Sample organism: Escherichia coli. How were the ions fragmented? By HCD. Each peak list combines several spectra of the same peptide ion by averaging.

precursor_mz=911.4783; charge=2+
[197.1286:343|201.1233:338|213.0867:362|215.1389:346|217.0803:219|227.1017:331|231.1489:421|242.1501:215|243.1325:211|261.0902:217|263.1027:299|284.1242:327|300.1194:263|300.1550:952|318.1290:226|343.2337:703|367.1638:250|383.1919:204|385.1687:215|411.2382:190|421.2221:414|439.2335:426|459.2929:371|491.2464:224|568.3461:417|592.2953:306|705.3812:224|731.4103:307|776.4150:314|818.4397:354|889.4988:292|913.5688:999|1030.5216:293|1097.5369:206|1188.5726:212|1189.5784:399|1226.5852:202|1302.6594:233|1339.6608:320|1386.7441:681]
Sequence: LQQILENHDYPQPVK
Probability correct: 99%
Modified residues: none
Theoretical neutral mass: 1820.9421 Da
Cleavages seen: 7 of 14
Organism: Escherichia coli
Identified fragments:
b2: 242.1501
y3: 343.2337
y5: 568.3461
y6: 731.4103
y9: 1097.5369
y10: 1226.5852
y11: 1339.6608